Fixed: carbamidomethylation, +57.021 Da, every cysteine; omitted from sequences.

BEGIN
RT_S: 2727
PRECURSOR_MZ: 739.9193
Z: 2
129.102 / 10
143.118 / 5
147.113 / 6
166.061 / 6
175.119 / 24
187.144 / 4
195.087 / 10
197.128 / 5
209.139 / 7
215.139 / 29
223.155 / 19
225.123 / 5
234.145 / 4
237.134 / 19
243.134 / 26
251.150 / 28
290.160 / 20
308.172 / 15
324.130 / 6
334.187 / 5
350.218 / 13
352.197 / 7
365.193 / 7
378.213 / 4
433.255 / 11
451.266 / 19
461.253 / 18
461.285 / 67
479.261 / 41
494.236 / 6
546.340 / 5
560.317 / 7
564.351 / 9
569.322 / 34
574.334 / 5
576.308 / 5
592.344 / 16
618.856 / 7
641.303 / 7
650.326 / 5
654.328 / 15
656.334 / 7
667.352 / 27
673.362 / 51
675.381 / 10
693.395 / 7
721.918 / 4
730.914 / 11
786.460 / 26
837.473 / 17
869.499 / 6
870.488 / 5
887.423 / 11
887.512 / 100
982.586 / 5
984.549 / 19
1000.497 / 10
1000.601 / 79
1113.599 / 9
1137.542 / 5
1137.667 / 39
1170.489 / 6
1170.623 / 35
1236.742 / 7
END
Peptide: EIVHLTLPDGTKR
Chance of being right: 99%
Runners-up: none found
Chemical formula: C65H111N19O20
Theoretical neutral mass: 1477.8253 Da
Mass error: -0.8 ppm
Protein match: V-type proton ATPase subunit B, brain isoform (ATP6V1B2, P21281)
Position in protein: 70-82
Interpreted peaks:
175.119	y1
461.285	y4
576.308	y5
673.362	y6
569.322	y10++
618.856	y11++
243.134	b2
479.261	b4
592.344	b5
693.395	b6
656.334	y6-NH3
560.317	y10-H2O++
225.123	b2-H2O
461.253	b4-H2O
574.334	b5-H2O
675.381	b6-H2O
215.139	a2
451.266	a4
564.351	a5
730.914	prec-H2O++
209.139	internal VH-CO
223.155	internal HL-CO
237.134	internal VH
251.150	internal HL
334.187	internal HLT-H2O
350.218	internal IVH
352.197	internal HLT

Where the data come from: Sample: Homo sapiens. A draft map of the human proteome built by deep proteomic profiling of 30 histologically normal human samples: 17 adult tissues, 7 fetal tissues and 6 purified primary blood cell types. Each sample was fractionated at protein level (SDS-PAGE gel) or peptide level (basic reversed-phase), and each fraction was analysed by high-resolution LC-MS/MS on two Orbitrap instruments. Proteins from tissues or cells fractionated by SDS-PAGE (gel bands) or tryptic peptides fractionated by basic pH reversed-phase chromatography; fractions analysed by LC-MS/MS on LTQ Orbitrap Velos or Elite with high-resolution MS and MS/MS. Recorded for this sample: clinical group: histologically normal; time: fetal; material: gut; extract: basic reversed-phase peptide fractionation; method: basic reversed-phase fractionation, LTQ Orbitrap Elite; fraction: 11. For these spectra the fragmentation method was HCD.